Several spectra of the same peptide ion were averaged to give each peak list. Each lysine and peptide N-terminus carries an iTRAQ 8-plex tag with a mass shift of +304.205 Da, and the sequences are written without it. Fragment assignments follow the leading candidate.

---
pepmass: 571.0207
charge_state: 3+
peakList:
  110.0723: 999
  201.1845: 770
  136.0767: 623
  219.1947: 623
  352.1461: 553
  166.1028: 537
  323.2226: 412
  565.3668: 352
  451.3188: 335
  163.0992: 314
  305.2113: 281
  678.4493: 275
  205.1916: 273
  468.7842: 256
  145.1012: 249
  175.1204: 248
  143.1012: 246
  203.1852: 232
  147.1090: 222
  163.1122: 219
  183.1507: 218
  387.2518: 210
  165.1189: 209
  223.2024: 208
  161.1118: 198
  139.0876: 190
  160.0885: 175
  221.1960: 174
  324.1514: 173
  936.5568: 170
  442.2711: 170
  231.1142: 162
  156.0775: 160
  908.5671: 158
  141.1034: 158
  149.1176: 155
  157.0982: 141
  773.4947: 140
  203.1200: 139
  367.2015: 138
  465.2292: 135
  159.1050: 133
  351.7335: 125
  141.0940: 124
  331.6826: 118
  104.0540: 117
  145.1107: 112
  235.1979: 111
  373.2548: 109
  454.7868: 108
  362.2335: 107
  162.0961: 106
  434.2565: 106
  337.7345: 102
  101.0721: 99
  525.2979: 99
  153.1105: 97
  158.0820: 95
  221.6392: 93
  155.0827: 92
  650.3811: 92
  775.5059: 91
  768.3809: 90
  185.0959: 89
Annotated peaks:
mz,ion
101.0721,imm Q
136.0767,imm Y
305.2113,whole tag
351.7335,b3 2+
387.2518,b4 2+
451.3188,y1
468.7842,b5 2+
565.3668,y2
678.4493,y3
773.4947,b4
775.5059,y4
908.5671,a5
936.5568,b5
Putative IDs: {"RQLAYPINK": "firm, 99%"}
PTMs: only the fixed ones | Molecular formula: C64[13C]14H131N21[15N]2O19 | Monoisotopic mass: 1710.0402 Da | Bond coverage: 6 of 8 | Protein match: Small ribosomal subunit protein bS6 (rpsF, P02358) | Position in protein: 45-53 | Organism: Escherichia coli | Order not shown by the fragments: R1-L3

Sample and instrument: organism=Escherichia coli. Which fragmentation method? HCD.